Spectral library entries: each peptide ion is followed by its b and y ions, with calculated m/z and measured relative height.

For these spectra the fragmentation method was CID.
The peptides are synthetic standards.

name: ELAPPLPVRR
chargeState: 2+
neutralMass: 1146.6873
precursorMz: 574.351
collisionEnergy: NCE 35
ms2:
  175.119: 5  # y1
  243.134: 3  # b2
  314.171: 1  # b3
  320.716: 1  # y5^2
  331.220: 1  # y2
  369.243: 6  # y6^2
  411.224: 1  # b4
  417.769: 79  # y7^2
  430.288: 1  # y3
  453.288: 18  # y8^2
  487.295: 1  # b9^2
  508.277: 1  # b5
  509.830: 100  # y9^2
  527.341: 9  # y4
  621.361: 1  # b6
  640.425: 2  # y5
  718.413: 1  # b7
  737.478: 6  # y6
  817.482: 8  # b8
  834.531: 6  # y7
  905.568: 1  # y8
  973.583: 9  # b9

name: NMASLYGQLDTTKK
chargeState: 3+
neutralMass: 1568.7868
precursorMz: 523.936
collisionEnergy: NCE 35
ms2:
  147.113: 1  # y1
  239.155: 1  # y4^2
  246.091: 12  # b2
  275.208: 1  # y2
  296.669: 1  # y5^2
  317.128: 4  # b3
  353.211: 1  # y6^2
  376.255: 1  # y3
  404.160: 1  # b4
  417.240: 1  # y7^2
  445.751: 5  # y8^2
  477.303: 1  # y4
  517.244: 1  # b5
  527.282: 1  # y9^2
  583.824: 4  # y10^2
  592.330: 1  # y5
  627.340: 23  # y11^2
  662.859: 100  # y12^2
  680.307: 1  # b6
  705.414: 1  # y6
  712.348: 1  # b13^2
  728.379: 8  # y13^2
  737.329: 1  # b7
  833.473: 1  # y7
  865.387: 1  # b8
  890.494: 1  # y8
  978.471: 1  # b9
  1053.557: 1  # y9
  1093.498: 1  # b10
  1166.642: 1  # y10

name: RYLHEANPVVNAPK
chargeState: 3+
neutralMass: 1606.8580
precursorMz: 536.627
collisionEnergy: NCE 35
ms2:
  158.105: 1  # y3^2
  215.126: 1  # y4^2
  217.132: 1  # b3^2
  244.166: 8  # y2
  264.661: 1  # y5^2
  285.661: 20  # b4^2
  314.195: 1  # y6^2
  315.203: 3  # y3
  320.172: 2  # b2
  350.182: 50  # b5^2
  362.721: 33  # y7^2
  385.701: 66  # b6^2
  419.743: 6  # y8^2
  429.246: 26  # y4
  433.256: 16  # b3
  442.722: 82  # b7^2
  455.261: 1  # y9^2
  491.249: 21  # b8^2
  528.314: 31  # y5
  540.783: 2  # b9^2
  570.315: 24  # b4
  588.312: 4  # y11^2
  590.317: 7  # b10^2
  627.382: 10  # y6
  647.339: 9  # b11^2
  699.357: 7  # b5
  724.435: 100  # y7
  726.386: 6  # y13^2
  731.383: 2  # b13^2
  770.394: 9  # b6
  838.478: 29  # y8
  884.437: 19  # b7
  909.515: 10  # y9
  981.490: 1  # b8
  1038.558: 3  # y10
  1080.558: 1  # b9
  1179.627: 1  # b10

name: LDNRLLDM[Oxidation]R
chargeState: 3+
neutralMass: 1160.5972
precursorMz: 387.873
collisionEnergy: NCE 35
ms2:
  175.119: 3  # y1
  219.094: 1  # y3^2
  229.118: 10  # b2
  250.135: 1  # b4^2
  275.636: 2  # y4^2
  306.677: 4  # b5^2
  322.154: 15  # y2
  332.178: 1  # y5^2
  343.161: 1  # b3
  363.219: 8  # b6^2
  410.229: 2  # y6^2
  420.732: 8  # b7^2
  437.181: 22  # y3
  467.250: 79  # y7^2
  494.250: 1  # b8^2
  499.262: 5  # b4
  524.764: 100  # y8^2
  550.265: 7  # y4
  612.346: 9  # b5
  663.349: 1  # y5
  725.430: 1  # b6